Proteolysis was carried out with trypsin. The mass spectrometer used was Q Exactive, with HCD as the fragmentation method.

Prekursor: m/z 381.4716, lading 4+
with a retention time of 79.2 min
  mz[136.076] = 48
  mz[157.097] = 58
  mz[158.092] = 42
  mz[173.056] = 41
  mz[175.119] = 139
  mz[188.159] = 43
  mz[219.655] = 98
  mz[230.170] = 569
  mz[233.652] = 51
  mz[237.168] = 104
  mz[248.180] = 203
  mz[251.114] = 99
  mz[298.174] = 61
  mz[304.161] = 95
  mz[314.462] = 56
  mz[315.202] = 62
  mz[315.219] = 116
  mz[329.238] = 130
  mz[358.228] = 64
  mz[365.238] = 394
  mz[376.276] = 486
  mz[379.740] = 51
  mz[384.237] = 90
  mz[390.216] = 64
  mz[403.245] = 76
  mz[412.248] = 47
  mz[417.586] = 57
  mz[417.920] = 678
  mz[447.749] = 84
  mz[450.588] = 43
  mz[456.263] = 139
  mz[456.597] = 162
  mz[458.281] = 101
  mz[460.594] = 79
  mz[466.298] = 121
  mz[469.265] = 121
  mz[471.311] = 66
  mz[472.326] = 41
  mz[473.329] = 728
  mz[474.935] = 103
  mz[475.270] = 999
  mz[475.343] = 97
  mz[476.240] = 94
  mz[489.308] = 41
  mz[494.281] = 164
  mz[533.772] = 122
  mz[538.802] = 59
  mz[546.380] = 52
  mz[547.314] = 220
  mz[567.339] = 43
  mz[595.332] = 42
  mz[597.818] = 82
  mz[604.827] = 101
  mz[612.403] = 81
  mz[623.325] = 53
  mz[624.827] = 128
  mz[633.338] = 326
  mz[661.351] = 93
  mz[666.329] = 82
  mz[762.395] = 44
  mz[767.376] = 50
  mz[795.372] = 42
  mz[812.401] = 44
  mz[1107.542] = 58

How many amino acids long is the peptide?
It has 9 residues.

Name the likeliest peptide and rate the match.
(tmt)-VGDTYERPK(tmt) 0.98

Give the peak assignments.
136.076 → immonium Y
230.170 → cleaved tag
237.168 → y(2)²⁺
315.219 → y(3)²⁺
329.238 → b(1)
376.276 → y(1)
379.740 → y(4)²⁺
473.329 → y(2)
597.818 → y(8)²⁺
612.403 → y(3)-NH3

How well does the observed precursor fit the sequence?
Against the calculated m/z of 381.4712, the error is +1.1 ppm.

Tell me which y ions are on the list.
y1, y2, y3, y4 and y8.